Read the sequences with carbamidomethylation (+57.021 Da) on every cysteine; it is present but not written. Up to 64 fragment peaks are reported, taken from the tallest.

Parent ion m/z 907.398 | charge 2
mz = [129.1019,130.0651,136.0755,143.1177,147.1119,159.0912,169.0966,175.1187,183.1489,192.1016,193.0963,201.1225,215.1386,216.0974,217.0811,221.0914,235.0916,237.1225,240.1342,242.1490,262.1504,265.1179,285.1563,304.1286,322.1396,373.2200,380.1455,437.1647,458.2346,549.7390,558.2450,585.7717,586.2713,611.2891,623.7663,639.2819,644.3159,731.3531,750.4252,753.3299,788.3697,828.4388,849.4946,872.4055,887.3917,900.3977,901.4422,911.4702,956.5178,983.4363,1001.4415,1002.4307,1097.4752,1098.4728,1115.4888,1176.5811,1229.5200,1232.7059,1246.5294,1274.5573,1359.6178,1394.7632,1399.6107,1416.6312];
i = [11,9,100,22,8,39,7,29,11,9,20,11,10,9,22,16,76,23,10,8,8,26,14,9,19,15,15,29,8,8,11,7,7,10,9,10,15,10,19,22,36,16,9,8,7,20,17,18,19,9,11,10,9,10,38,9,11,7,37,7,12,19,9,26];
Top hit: LDWSHNFTNMLGYTD, 99%
Formula: C81H112N20O26S | Calculated monoisotopic mass: 1812.7777 Da | Intensity explained: 61% | Order not fixed by the main ion series: L1-H5, T14-D15
Labelled peaks:
mz,ion
136.0755,imm(Y)
159.0912,imm(W)
193.0963,int(GY-CO)
201.1225,a2
216.0974,int(TN)
217.0811,y2-H2O
221.0914,int(GY)
235.0916,y2
237.1225,int(YT-CO)
265.1179,int(YT)
304.1286,int(GYT-H2O)
322.1396,int(GYT)
380.1455,y3-H2O
437.1647,y4-H2O
549.7390,b9-NH3++
558.2450,b9++
611.2891,a5
623.7663,b10++
639.2819,b5
753.3299,b6
872.4055,a7
900.3977,b7
983.4363,b8-H2O
1001.4415,b8
1097.4752,b9-H2O
1098.4728,b9-NH3
1115.4888,b9
1246.5294,b10
1359.6178,b11
1416.6312,b12

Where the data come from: Biological source: Mus musculus. Sample details: genotype: wild type. Protease: trypsin. Fragmentation: HCD; instrument: Q Exactive Plus.